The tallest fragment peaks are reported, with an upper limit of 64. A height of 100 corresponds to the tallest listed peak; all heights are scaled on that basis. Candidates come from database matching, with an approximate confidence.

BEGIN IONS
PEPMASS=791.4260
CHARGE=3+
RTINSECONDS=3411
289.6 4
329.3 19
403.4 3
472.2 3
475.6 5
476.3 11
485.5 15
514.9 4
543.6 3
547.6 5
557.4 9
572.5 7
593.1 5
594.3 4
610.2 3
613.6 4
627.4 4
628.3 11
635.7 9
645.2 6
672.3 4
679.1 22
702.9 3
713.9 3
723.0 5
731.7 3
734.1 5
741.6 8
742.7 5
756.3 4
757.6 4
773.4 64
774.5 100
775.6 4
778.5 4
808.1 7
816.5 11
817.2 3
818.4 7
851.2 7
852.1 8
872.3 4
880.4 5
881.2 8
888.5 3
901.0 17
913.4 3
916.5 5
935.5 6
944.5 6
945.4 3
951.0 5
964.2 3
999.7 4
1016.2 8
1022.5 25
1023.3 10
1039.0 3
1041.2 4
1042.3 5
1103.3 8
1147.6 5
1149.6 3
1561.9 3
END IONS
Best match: EVLLSAGAFQSPQLLM(ox)VSGVGPR
Estimated confidence: tentative
Other contenders: EVILSAGAFQSPQLLM(ox)VSGVGPR (tentative)
Peak labels, assuming the first:
329.3: y3
485.5: y5
572.5: y6
613.6: b6
635.7: y12++
679.1: y13++
741.6: b8
742.7: b8 iso1
816.5: y15++
818.4: y8
880.4: y17++
888.5: b9
901.0: b17++
964.2: b19-H2O++
999.7: b10-NH3
1016.2: y20++
1022.5: b20++
1042.3: b21-H2O++

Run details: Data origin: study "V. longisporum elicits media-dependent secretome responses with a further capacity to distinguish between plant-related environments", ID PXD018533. Sample: Verticillium longisporum. Experimental condition: strain: Vl43; material: culture supernatant (exoproteome); medium: simulated xylem medium; time: 4 days in test medium after 4 days pre-culture. Proteolytic enzyme: trypsin. Data were collected with CID fragmentation on LTQ Orbitrap Velos. Fragments were measured at unit resolution, so match them within 0.5 m/z.